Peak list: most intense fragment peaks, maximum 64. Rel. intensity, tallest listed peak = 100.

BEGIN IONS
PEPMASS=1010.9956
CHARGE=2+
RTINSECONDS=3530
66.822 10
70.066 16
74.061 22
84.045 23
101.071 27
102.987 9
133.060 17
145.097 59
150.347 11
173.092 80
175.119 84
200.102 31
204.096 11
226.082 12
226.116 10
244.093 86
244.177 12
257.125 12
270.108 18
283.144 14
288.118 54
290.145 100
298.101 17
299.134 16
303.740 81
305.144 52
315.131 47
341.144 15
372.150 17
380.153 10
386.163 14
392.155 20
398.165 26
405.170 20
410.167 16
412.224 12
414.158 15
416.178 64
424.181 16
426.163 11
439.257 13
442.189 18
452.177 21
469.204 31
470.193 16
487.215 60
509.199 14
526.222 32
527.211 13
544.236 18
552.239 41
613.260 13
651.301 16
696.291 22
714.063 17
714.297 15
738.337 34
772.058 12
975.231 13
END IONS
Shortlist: {"TADQAGSTIPVEISVFDDR": 0.99}
Modified residues: none; Chemical formula: C86H137N23O33; Theoretical neutral mass: 2019.9749 Da; Precursor mass error: +0.9 ppm; Share of listed intensity explained: 69%; Bond coverage: 11 of 18; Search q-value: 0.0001; Protein: Large ribosomal subunit protein uL11 (rplK, A0A3F3H0T5); Location: 46-64; Measured neutral mass: 2019.977 Da
Peak labels:
- 290.15: y2
- 244.09: DQ internal
- 175.12: y1
- 173.09: b2
- 416.18: b4
- 487.22: b5
- 145.10: a2
- 288.12: b3
- 315.13: ADQ internal
- 552.24: y4
- 738.34: y6
- 526.22: b6-H2O
- 469.20: b5-H2O
- 200.10: QA internal
- 101.07: imm Q
- 398.17: b4-H2O
- 84.05: imm E-H2O
- 74.06: a1
- 405.17: y3
- 544.24: b6
- 270.11: b3-H2O
- 372.15: DQAG internal
- 651.30: y5
- 70.07: imm P
- 470.19: b5-NH3
- 714.30: b8-H2O
- 386.16: ADQA internal
- 439.26: IPVE internal
- 527.21: b6-NH3
- 613.26: b7-H2O
- 257.13: QAG internal

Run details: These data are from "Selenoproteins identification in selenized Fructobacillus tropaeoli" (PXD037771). The sample material stems from Fructobacillus tropaeoli. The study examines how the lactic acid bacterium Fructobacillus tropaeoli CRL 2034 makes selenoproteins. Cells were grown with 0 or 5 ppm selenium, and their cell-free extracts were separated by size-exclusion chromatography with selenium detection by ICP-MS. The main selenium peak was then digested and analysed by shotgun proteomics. Protease for the digest: trypsin. Measured on Q Exactive HF (HCD).